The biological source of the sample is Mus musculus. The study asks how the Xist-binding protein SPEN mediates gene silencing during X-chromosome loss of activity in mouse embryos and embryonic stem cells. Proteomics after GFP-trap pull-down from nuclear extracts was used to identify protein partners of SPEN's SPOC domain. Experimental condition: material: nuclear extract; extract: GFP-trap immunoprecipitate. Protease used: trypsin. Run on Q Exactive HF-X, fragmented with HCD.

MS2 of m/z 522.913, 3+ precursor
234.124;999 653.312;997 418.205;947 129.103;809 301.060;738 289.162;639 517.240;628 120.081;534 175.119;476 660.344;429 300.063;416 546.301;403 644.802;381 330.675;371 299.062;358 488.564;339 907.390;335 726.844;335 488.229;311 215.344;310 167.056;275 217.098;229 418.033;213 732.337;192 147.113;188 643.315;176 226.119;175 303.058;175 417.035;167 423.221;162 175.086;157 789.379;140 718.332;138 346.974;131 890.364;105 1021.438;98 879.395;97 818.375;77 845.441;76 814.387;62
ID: NFGRESSENKENR
Probability: 0.99
Modifications: none; Theoretical neutral mass: 1565.7182 Da; Explained intensity: 60%; Backbone bonds with an ion: 8 of 12; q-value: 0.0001; Observed mass: 1565.717 Da
Interpreted peaks:
* 234.124 = a2
* 653.312 = y11++
* 418.205 = y3
* 289.162 = y2
* 517.240 = precursor-NH3+++
* 120.081 = Imm-F
* 175.119 = y1
* 660.344 = y5
* 546.301 = y4
* 644.802 = y11-NH3++
* 330.675 = y5++
* 907.390 = b8
* 726.844 = y12++
* 643.315 = y5-NH3
* 789.379 = y6
* 718.332 = y12-NH3++
* 890.364 = b8-NH3
* 1021.438 = b9
* 879.395 = a8